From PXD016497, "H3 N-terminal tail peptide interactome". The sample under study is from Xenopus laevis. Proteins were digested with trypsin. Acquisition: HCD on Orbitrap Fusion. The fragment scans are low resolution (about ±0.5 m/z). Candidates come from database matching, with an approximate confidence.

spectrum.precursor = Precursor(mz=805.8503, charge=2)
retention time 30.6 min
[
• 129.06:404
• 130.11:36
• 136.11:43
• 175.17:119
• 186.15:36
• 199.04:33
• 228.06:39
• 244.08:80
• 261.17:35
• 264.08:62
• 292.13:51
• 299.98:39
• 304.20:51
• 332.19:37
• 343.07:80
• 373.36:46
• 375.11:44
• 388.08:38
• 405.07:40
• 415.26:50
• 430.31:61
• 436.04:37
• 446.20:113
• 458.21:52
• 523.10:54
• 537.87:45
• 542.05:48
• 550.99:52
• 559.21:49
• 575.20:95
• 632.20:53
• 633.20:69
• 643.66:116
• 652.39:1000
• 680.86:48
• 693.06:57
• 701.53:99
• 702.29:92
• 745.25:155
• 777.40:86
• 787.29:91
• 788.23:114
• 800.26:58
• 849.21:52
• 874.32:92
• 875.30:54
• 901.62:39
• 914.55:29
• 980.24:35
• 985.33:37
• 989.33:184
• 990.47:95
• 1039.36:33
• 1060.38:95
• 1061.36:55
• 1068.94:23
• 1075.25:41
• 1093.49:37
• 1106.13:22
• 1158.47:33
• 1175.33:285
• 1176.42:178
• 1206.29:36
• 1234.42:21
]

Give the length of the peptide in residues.
Length: 13 residues.

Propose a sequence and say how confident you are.
* KYRCTDCDYTTNK (confidence 95%)

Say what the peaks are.
129.06 y1-H2O+, 136.11 Imm-Y, 244.08 y2-NH3+, 261.17 y2+, 264.08 a2+, 292.13 b2+, 430.31 b3-H2O+, 446.20 y4-NH3+, 652.39 b5+, 985.33 b8+, 1060.38 y9+, 1061.36 y9+ M+1

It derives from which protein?
Zinc finger Y-chromosomal protein 1 (zfy1, Q01611), residues 441 to 453; it is shared, with other genes numbering 3.

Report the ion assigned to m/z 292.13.
At m/z 292.13 the ion is b2+, which denotes the first 2 residues (KY), charge 1+.

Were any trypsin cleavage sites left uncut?
2 found, after K1 and R3.